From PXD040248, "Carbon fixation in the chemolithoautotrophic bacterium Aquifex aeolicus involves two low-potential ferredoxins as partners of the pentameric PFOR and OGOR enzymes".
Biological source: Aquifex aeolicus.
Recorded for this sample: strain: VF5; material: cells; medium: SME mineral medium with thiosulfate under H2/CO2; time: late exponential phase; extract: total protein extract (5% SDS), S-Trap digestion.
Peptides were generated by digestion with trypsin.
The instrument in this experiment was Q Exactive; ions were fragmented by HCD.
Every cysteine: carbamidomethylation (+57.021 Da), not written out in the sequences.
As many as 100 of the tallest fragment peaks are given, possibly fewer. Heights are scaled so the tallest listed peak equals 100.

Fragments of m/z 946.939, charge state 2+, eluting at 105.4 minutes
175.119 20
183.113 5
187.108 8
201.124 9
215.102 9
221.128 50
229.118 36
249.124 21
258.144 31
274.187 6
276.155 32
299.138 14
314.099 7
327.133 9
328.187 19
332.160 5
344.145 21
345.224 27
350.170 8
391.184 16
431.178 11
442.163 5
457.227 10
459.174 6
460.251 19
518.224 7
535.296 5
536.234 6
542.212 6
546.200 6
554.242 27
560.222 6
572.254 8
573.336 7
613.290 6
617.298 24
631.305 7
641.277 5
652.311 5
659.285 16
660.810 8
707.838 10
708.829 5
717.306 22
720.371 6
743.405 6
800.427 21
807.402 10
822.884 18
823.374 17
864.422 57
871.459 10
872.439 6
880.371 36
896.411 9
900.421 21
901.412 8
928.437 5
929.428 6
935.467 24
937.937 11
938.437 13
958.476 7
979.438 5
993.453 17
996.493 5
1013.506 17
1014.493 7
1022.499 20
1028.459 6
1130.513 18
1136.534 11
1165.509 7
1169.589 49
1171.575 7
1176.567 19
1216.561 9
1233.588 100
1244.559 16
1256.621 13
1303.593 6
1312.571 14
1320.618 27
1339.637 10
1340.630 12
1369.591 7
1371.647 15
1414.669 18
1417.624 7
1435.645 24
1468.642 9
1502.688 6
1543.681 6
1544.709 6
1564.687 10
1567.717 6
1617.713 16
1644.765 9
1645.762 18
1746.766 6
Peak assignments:
276.155,y2 +EK
391.184,y3 +D
554.242,y4 +Y
717.306,y5 +Y
880.371,y6 +Y
993.453,y7 +I
1130.513,y8 +H
1244.559,y9 +N
1414.669,y11 +GL
707.838,y11(2+)
1543.681,y12 +E
1644.765,y13 +T
822.884,y13(2+)
896.411,y14(2+) +F
249.124,b2 +TF
350.170,b3 +T
536.234,b5 +EG
900.421,b8 +LNH
1013.506,b9 +I
1176.567,b10 +Y
1339.637,b11 +Y
1502.688,b12 +Y
1617.713,b13 +D
1746.766,b14 +E
258.144,y2-H2O
1340.630,y10-NH3
332.160,b3-H2O
518.224,b5-H2O
631.305,b6-H2O
996.493,b9-NH3
221.128,a2
937.937,prec-H2O(2+)
938.437,prec-NH3(2+)
442.163,YYD internal
1645.762,y13+i
Plausible peptides: {"TFTEGLNHIYYYDEK": 0.99}
Calculated mass: 1891.8628 Da
Matched intensity: 38%
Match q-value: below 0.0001
Protein: Uncharacterized protein aq_545 (aq_545, O66822)
Probably mixed in: LDVEDSPNSAGSM[Oxidation]IDAVR/2 at m/z 946.44, with y1 175.119, b2 229.118, y2 274.187, b3 328.187, y3 345.224, b4 457.227, y4 460.251, b5 572.254, y5 573.336, b6 659.285, y6 720.371, y7 807.402, y8 864.422, y9 935.467, y10 1022.499, b10 1028.459, y11 1136.534, y12 1233.588, y13 1320.618, y14 1435.645, y15 1564.687